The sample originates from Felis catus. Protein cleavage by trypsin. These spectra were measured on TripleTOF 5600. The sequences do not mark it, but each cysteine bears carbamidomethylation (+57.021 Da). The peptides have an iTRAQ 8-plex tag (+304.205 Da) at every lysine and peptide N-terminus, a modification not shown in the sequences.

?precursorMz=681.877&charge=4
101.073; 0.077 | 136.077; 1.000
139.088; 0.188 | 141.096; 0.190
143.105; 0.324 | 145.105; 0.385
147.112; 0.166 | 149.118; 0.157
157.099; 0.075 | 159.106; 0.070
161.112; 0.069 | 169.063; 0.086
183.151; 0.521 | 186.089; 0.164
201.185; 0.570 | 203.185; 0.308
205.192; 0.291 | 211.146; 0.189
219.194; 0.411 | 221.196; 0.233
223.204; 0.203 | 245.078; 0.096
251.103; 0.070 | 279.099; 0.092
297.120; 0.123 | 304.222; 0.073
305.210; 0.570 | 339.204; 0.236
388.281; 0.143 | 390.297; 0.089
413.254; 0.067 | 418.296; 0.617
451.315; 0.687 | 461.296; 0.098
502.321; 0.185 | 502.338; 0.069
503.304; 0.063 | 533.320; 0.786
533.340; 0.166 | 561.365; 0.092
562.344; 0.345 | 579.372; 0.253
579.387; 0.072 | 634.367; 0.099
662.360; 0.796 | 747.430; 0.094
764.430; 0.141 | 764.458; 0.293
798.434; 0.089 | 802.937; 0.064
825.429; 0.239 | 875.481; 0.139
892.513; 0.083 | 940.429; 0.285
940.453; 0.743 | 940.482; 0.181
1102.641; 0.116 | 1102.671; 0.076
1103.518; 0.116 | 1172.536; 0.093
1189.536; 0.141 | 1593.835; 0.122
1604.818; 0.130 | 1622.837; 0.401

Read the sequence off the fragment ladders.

Taking the precursor at m/z 681.877 with its charge of 4+, we get a neutral mass of 2723.479 Da.

y ions: C-terminus first, starting mass water plus a proton (19.018):
y1 451.315: +432.297 = K(+304.21)
y2 579.372: +128.057 = Q
y4 764.458: +185.086 = possibly A + N, or G + Q
y5 892.513: +128.055 = Q
y7 1102.641: +210.128 = possibly L/I + P
Remainder from the last y ion to MH+: 1621.85 = an unresolved gap

In the b series, reading runs from the N-terminus and begins at a proton (1.007):
b1 418.296: +417.289 = L/I with the terminal +304.21
b2 533.320: +115.024 = D
b3 662.360: +129.040 = E
b4 825.429: +163.069 = Y
b5 940.453: +115.024 = D
b6 1103.518: +163.065 = Y
b8 1622.837: +519.319 = possibly K(+304.21) + S

These singly charged ions give only part of the sequence: LDEYDY{519.319}{210.128}Q{185.086}QK. Read L as L or I.

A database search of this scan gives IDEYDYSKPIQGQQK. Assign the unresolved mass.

- SK(itraq8): calculated 519.332, observed 519.319
- PI: calculated 210.137, observed 210.128
- GQ: calculated 185.080, observed 185.086
The peptide's calculated mass is 2723.490 Da.

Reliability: 0.99
Interpreted peaks: 136.077 immonium Y | 662.360 b3 | 533.320 b2 | 940.453 b5 | 451.315 y1 | 418.296 b1 | 305.210 whole tag | 1622.837 b8 | 562.344 y2-NH3 | 764.458 y4 | 579.372 y2 | 825.429 b4 | 339.204 int. PIQ | 875.481 y5-NH3 | 1604.818 b8-H2O | 1102.641 y7 | 1103.518 b6 | 634.367 a3 | 245.078 int. DE | 747.430 y4-NH3 | 1172.536 b7-H2O | 561.365 y2-H2O | 279.099 int. YD | 390.297 a1 | 892.513 y5 | 251.103 int. YS | 802.937 b8-H2O(2+) | 503.304 y6(2+)